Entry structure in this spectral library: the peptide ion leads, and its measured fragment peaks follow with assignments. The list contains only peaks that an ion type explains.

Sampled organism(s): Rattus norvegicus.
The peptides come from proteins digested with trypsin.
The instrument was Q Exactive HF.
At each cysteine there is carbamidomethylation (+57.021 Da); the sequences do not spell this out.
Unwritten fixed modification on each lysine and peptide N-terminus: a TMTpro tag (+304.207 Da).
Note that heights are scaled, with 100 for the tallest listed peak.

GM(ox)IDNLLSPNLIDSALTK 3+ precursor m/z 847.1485
```
167.0816,5.2 "internal-SP-H2O"
184.1082,6.0 "internal-PN-CO"
185.0921,5.0 "internal-SP"
201.1235,5.6 "internal-LS"
212.1031,44.1 "internal-PN"
299.1350,8.2 "internal-SPN"
305.2147,9.4 "cleaved tag"
325.1873,38.6 "internal-PNL"
412.2191,14.9 "internal-LSPN"
438.2714,6.2 "internal-PNLI"
451.3203,59.0 "y1"
552.3682,75.3 "y2"
553.2991,13.4 "internal-PNLID"
622.3557,10.0 "b3"
640.3311,6.3 "internal-PNLIDS"
665.4526,50.8 "y3"
736.4897,18.8 "y4"
737.3824,22.7 "b4"
787.4268,11.5 "b5-CH4SO"
823.5214,25.4 "y5"
851.4256,61.3 "b5"
920.5370,8.8 "y6-H2O"
936.5146,9.8 "a6"
938.5493,49.1 "y6"
964.5098,100.0 "b6"
1013.5969,23.3 "b7-CH4SO"
1051.6338,21.5 "y7"
1077.5951,73.5 "b7"
1100.6295,21.6 "b8-CH4SO"
1136.6327,6.4 "a8"
1146.6143,27.6 "b8-H2O"
1164.6263,78.6 "b8"
1424.8044,6.6 "b11-CH4SO"
1470.7910,6.4 "b11-H2O"
1488.8066,26.9 "b11"
```
Match confidence: almost certain, 99%

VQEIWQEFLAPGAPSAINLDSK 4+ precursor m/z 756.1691
```
120.0807,10.1 "imm. F"
155.0815,4.7 "internal-PG"
159.0917,21.8 "imm. W"
167.0815,2.6 "internal-PS-H2O"
185.0920,2.3 "internal-PS"
200.1393,3.0 "internal-IN-CO"
226.1186,9.4 "internal-APG"
228.1342,3.5 "internal-IN"
238.1186,4.1 "internal-APS-H2O"
256.1293,6.9 "internal-APS"
258.1086,12.7 "internal-QE"
297.1559,2.8 "internal-APGA"
315.1454,12.3 "internal-WQ"
341.2184,4.4 "internal-INL"
369.2133,4.6 "internal-PSAI"
404.2830,5.7 "b1"
405.1768,2.3 "internal-QEF"
410.2035,2.5 "internal-PGAPS"
444.1878,10.2 "internal-WQE"
451.3200,11.5 "y1"
481.2404,7.8 "internal-PGAPSA"
483.2567,3.3 "internal-PSAIN"
532.3414,6.0 "b2"
538.3521,27.9 "y2"
635.3676,3.6 "y3-H2O"
653.3792,37.7 "y3"
661.3842,37.5 "b3"
746.4739,6.1 "a4"
766.4632,15.1 "y4"
774.4683,100.0 "b4"
863.4810,3.5 "y5-NH3"
880.5059,22.4 "y5"
932.5527,3.7 "a5"
960.5477,51.7 "b5"
993.5905,7.4 "y6"
1064.6283,2.8 "y7"
1088.6060,15.5 "b6"
1151.6615,2.6 "y8"
1217.6487,47.9 "b7"
1231.6906,4.5 "y9-NH3"
1248.7122,20.4 "y9"
1364.7177,9.5 "b8"
1456.8042,3.1 "y12-NH3"
1473.8235,24.5 "y12"
1477.8015,5.0 "b9"
1548.8383,5.2 "b10"
```
Match confidence: almost certain, 99%